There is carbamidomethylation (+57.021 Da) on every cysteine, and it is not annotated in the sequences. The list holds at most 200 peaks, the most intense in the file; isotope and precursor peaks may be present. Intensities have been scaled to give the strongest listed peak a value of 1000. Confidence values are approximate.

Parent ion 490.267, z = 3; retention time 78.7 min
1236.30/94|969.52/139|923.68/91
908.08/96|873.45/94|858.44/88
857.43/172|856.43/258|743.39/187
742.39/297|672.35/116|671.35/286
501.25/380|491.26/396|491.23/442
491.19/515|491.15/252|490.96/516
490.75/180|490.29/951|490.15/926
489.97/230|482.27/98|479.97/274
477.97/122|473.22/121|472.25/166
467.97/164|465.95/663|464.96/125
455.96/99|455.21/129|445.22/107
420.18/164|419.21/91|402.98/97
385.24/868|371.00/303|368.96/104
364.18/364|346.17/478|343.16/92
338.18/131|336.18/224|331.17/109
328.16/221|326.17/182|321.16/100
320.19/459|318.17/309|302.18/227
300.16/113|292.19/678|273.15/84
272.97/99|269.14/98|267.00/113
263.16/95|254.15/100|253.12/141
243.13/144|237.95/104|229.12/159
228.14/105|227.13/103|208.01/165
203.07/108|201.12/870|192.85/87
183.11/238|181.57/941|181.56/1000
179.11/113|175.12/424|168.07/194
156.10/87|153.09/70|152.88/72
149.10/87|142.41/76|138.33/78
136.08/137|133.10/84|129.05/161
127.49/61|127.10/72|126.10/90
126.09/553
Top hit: DLLSALNAK(ac)YYR (0.99)
Mods: acetylation on K9
Matched intensity: 22%
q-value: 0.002
Source protein: Ubiquitin carboxyl-terminal hydrolase 1 (UBP1, P25037)
Protein positions: 205-216
Protein's organism: Saccharomyces cerevisiae
Observed mass: 1467.779 Da
Residues the ladder does not order: D1-L2, L3-A5
Annotation:
- 126.09: immonium K(ac)-NH3
- 127.10: immonium K(ac)-NH3 M+1
- 136.08: immonium Y
- 175.12: y1
- 201.12: a2
- 229.12: b2
- 321.16: y2-NH3
- 336.18: y4++
- 338.18: y2
- 501.25: y3
- 671.35: y4
- 672.35: y4 M+1
- 742.39: y5
- 743.39: y5 M+1
- 856.43: y6
- 857.43: y6 M+1
- 858.44: y6 M+2
- 969.52: y7

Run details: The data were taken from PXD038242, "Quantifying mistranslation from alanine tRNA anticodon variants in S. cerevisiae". The origin of the sample is Saccharomyces cerevisiae. Proteins were cut into peptides with trypsin. MS/MS on Orbitrap Eclipse, fragmentation by HCD.